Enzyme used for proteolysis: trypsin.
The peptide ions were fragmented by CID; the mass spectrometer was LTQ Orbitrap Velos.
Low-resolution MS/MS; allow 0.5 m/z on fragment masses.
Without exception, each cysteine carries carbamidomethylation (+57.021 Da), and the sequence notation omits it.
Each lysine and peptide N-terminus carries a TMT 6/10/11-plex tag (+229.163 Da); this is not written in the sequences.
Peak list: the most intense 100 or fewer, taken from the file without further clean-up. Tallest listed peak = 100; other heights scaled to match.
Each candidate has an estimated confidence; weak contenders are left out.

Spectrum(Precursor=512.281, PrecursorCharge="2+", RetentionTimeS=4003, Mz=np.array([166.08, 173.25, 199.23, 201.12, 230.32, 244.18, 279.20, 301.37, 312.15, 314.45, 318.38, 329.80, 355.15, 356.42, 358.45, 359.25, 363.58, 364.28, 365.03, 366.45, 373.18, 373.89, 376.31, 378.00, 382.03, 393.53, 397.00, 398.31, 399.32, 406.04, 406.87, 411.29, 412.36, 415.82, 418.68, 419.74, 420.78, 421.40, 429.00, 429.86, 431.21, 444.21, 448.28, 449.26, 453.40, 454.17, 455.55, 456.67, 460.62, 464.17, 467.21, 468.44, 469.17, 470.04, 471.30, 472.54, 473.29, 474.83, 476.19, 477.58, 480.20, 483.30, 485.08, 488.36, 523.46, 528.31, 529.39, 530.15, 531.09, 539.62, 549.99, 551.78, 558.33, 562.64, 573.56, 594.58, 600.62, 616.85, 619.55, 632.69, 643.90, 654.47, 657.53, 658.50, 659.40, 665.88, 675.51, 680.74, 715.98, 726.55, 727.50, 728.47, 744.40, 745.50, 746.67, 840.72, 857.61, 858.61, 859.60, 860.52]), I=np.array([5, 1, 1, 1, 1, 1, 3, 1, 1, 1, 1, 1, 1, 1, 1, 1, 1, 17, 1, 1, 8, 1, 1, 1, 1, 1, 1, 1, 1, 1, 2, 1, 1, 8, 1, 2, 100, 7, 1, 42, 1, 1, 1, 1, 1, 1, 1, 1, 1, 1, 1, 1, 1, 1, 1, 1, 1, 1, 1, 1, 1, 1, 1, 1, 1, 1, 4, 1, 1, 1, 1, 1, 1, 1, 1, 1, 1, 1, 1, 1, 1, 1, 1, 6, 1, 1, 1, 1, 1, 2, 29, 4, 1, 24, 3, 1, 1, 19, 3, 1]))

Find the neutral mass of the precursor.
First m/z − 1.00728, then × 2: 1022.547 Da.

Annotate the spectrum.
  727.50 b5-H2O
  745.50 b5
  858.61 b6
  658.50 b4
  166.08 y1
  529.39 b3
  728.47 b5-H2O M+1
  746.67 b5 M+1
  859.60 b6 M+1
  279.20 y2
  659.40 b4 M+1

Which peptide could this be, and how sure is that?
EAVESLF
Assignment confidence: confident

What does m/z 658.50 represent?
The m/z 658.50 peak is b4, meaning the first 4 residues (EAVE), charge 1+.

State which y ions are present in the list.
y1 and y2.

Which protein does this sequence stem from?
J domain-containing protein (PCAL00307_LOCUS17455, A0A7S4A3P1), residues 486 to 492.